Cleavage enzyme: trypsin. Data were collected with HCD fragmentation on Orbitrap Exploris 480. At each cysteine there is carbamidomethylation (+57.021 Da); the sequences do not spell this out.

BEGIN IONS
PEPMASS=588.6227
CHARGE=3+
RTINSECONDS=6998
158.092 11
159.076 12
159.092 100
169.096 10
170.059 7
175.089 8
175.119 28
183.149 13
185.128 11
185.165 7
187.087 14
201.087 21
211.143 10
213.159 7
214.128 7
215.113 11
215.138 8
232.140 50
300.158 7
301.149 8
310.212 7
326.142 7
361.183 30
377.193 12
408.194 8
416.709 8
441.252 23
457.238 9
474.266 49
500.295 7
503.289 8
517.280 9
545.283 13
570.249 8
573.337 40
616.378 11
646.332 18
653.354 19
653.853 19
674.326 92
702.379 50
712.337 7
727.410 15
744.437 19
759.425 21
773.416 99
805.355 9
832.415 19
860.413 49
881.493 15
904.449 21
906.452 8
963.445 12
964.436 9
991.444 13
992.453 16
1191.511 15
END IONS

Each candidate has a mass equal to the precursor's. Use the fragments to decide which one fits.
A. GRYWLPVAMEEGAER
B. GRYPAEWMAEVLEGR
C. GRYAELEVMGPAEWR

B

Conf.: confident, 99%
Annotated peaks:
y1-NH3 158.092
imm(W) 159.092
internal PA 169.096
y1 175.119
internal VL-CO 185.165
internal AE 201.087
internal VL 213.159
b2 214.128
y2-NH3 215.113
y2 232.140
internal AEV 300.158
y3 361.183
b3 377.193
y4-NH3 457.238
y4 474.266
b5 545.283
y5 573.337
a6 646.332
b6 674.326
y6 702.379
y7 773.416
a7 832.415
b7 860.413
y8 904.449
a8 963.445
b8 991.444
b8 M+1 992.453